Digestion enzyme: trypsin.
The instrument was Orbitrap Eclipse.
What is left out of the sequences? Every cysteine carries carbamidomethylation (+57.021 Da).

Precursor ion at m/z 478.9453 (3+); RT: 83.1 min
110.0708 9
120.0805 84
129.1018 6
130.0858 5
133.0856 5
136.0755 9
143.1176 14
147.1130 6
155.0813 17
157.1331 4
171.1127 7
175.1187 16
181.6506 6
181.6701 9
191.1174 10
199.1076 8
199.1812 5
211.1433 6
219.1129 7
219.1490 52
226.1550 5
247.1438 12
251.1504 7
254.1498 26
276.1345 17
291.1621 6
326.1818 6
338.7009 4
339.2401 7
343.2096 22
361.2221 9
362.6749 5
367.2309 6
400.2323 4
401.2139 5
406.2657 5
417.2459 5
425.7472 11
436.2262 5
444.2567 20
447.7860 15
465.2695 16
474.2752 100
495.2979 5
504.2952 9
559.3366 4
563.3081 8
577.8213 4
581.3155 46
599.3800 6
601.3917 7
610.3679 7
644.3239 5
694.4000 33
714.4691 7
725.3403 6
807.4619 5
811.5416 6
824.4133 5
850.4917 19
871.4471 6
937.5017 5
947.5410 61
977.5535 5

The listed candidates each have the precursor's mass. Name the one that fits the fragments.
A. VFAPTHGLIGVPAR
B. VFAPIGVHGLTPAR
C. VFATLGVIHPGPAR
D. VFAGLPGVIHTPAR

VFAGLPGVIHTPAR, candidate D.

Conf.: 0.99
Fragment assignments:
m/z 175.1187: y1
m/z 343.2096: y3
m/z 444.2567: y4
m/z 581.3155: y5
m/z 291.1621: y5++
m/z 694.4000: y6
m/z 850.4917: y8
m/z 425.7472: y8++
m/z 947.5410: y9
m/z 474.2752: y9++
m/z 247.1438: b2
m/z 326.1818: y3-NH3
m/z 563.3081: y5-H2O
m/z 338.7009: y6-H2O++
m/z 465.2695: y9-H2O++
m/z 219.1490: a2
m/z 143.1176: internal GL-CO
m/z 155.0813: internal PG
m/z 171.1127: internal GL
m/z 191.1174: internal FA-CO
m/z 199.1076: internal TP
m/z 211.1433: internal LP
m/z 219.1129: internal FA
m/z 251.1504: internal IH
m/z 254.1498: internal PGV
m/z 276.1345: internal FAG
m/z 504.2952: internal PGVIH
m/z 110.0708: imm H
m/z 120.0805: imm F